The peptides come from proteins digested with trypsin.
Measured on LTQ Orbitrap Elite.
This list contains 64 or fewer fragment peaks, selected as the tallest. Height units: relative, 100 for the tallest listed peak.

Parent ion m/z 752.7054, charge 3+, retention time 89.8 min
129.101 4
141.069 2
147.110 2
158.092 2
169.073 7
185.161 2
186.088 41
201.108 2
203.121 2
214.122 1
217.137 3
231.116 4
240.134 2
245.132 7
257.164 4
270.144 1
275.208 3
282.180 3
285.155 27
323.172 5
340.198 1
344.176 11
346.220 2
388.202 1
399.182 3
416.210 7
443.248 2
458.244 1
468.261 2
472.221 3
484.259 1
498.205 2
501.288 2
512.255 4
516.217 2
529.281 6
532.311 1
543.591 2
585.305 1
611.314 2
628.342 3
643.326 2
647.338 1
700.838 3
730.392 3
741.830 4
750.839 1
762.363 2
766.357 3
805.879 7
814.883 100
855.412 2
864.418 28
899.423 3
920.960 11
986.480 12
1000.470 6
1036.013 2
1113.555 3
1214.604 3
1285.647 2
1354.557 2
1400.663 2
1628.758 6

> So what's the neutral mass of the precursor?
2255.094 Da, obtained as 3 × (m/z − 1.00728).

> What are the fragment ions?
y15(2+) (814.883) | b2 (186.088) | y16(2+) (864.418) | b3 (285.155) | y18(2+) (986.480) | y17(2+) (920.960) | internal ML (245.132) | y15-H2O(2+) (805.879) | y9 (1000.470) | b5 (529.281) | y15 (1628.758) | y1-H2O (129.101) | b5-NH3 (512.255) | internal VM (231.116) | a3 (257.164) | y13(2+) (700.838) | y2 (275.208) | y8 (899.423) | y14(2+) (766.357) | internal ML-CO (217.137) | y11 (1214.604) | y10 (1113.555) | y12(2+) (643.326) | a5 (501.288) | internal VM-CO (203.121) | y19(2+) (1036.013) | y16-H2O(2+) (855.412) | internal PMDAT (516.217) | y7 (762.363) | y13 (1400.663) | y12 (1285.647) | a2 (158.092) | y5 (532.311) | y6 (647.338) | internal NVML (458.244)

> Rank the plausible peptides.
ANVMLVPMDATITHDDDAAKK, probability 99%

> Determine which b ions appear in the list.
b2, b3 and b5.

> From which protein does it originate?
SCP domain-containing protein (HPBE_LOCUS2941, A0A183F9U8), residues 107 to 127.